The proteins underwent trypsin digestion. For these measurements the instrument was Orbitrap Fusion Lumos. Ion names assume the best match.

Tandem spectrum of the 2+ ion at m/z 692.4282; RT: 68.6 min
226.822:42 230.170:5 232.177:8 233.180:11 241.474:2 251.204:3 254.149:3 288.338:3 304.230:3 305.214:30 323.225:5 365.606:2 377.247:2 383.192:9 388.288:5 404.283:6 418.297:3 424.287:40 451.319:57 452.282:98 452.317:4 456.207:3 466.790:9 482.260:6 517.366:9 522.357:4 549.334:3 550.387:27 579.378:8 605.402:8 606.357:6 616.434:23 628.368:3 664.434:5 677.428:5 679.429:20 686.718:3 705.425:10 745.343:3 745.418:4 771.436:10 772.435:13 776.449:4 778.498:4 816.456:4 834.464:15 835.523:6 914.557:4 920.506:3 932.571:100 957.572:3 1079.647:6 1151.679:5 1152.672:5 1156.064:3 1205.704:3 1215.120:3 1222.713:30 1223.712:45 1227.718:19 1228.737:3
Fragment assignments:
254.15 int. PGV
305.21 intact tag
383.19 int. PGVE
424.29 a1
451.32 y1
452.28 b1
466.79 y6^2
482.26 int. PGVEV
549.33 b2
550.39 y2
606.36 b3
677.43 a4
679.43 y3
705.43 b4
778.50 y4
816.46 b5-H2O
834.46 b5
835.52 y5
914.56 y6-H2O
932.57 y6
Best candidate: [TMTpro]-FPGVEVK[TMTpro]
Estimated confidence: secure, 99%
Precursor error: -0.0 ppm
Matched intensity: 58%
Bonds covered: 6 of 6
Measured neutral mass: 1382.842 Da